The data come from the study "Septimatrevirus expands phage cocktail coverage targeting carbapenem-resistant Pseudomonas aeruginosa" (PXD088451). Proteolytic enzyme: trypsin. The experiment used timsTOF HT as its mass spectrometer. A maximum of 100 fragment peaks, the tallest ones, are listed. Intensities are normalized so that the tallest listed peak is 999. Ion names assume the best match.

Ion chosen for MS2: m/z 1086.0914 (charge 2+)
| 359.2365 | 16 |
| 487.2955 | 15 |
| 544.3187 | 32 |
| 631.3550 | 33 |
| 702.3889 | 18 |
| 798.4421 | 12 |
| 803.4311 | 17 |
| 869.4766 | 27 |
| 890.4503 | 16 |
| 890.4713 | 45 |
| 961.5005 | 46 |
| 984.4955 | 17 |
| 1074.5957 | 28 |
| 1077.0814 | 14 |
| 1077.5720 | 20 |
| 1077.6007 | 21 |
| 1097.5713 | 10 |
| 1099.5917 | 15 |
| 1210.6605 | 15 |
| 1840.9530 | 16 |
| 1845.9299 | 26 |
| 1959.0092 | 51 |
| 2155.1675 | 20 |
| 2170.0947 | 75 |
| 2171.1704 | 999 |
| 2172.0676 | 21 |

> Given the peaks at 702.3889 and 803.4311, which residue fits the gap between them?
The match is threonine (T): gap 101.0422, residue mass 101.0477.

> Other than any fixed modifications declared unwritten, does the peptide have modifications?
None to report.

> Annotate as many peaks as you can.
359.24 -> y3; 487.30 -> y5; 544.32 -> y6; 631.36 -> y7; 702.39 -> y8; 803.43 -> y9; 890.47 -> y10; 961.50 -> y11; 1074.60 -> y12; 1845.93 -> y19; 1959.01 -> y20; 798.44 -> b7; 869.48 -> b8; 984.50 -> b9; 1097.57 -> b10; 1210.66 -> b11; 1077.08 -> precursor-H2O 2+; 1077.57 -> precursor-NH3 2+; 2171.17 -> precursor

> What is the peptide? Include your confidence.
LVLEQTNADLLASTASGGALAR (99%)

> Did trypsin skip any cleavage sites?
None were missed.

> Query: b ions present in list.
b7, b8, b9, b10 and b11.

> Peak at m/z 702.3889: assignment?
m/z 702.3889 is y8: the last 8 residues (ASGGALAR), charge 1+.